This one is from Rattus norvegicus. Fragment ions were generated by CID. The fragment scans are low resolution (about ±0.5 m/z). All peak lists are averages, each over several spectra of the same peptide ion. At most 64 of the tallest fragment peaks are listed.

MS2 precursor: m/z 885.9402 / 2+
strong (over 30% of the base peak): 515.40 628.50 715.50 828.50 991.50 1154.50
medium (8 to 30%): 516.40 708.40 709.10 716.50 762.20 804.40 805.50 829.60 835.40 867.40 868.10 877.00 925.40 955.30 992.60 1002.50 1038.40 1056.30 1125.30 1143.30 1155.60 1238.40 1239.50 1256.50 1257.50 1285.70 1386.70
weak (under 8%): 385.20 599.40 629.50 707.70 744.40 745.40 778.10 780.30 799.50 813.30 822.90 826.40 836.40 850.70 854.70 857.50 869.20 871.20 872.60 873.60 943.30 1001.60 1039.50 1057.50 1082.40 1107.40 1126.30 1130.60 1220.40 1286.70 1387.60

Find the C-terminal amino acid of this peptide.
Arginine (R).

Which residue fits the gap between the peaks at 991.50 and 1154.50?
Gap: 163.00 | Match: tyrosine (Y) | Residue mass: 163.06

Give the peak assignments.
b4 385.20
y5 515.40
y5 M+1 516.40
b6-H2O 599.40
y6 628.50
y6 M+1 629.50
y7 715.50
y7 M+1 716.50
b7-H2O 762.20
b7 780.30
y8 828.50
y8 M+1 829.60
y15++ 835.40
prec-H2O++ 877.00
b8-H2O 925.40
b8 943.30
y9 991.50
y9 M+1 992.60
b9-H2O 1038.40
b9-H2O M+1 1039.50
b9 1056.30
b9 M+1 1057.50
b10 1143.30
y10 1154.50
y10 M+1 1155.60
b11 1256.50
b11 M+1 1257.50
y11 1285.70
y11 M+1 1286.70
y12 1386.70
y12 M+1 1387.60

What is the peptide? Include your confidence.
TPGETMYYISLPGSVR (confident, 99%)

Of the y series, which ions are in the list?
y5, y6, y7, y8, y9, y10, y11, y12 and y15.

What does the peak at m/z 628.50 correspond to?
The annotation at m/z 628.50 is y6, which stands for the last 6 residues (LPGSVR), charge 1+.

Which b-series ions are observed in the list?
b4, b7, b8, b9, b10 and b11.